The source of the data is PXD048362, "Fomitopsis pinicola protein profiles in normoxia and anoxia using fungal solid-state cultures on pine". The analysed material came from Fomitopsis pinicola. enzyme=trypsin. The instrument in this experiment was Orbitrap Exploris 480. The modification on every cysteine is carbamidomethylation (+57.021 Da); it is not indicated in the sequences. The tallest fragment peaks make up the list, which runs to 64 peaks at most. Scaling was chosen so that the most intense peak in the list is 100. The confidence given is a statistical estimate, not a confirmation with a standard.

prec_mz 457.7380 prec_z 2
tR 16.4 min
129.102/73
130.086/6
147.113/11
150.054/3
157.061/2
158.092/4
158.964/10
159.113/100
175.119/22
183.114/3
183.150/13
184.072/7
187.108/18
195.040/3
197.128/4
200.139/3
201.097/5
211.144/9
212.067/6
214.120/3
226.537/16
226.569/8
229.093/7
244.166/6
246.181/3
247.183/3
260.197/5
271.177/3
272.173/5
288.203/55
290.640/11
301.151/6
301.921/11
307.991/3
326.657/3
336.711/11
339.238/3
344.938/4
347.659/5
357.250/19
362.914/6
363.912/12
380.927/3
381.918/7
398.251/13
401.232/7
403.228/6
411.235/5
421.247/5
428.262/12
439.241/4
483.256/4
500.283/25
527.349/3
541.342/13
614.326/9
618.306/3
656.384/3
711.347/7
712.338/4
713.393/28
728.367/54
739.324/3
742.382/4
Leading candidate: SVNNPDLR (prob. 99%)
PTMs: none
Molecular formula: C37H63N13O14
Calculated monoisotopic mass: 913.4617 Da
Intensity explained: 45%
Precursor neutral mass: 913.461 Da
Order not fixed by the main ion series: S1-V2
Annotation: {"158.092": "y1-NH3", "159.113": "a2", "175.119": "y1", "187.108": "b2", "201.097": "NN-CO internal", "214.120": "VN internal", "229.093": "NN internal", "271.177": "y2-NH3", "288.203": "y2", "301.151": "b3", "403.228": "y3", "483.256": "y4-NH3", "500.283": "y4", "614.326": "y5", "711.347": "y6-NH3", "728.367": "y6"}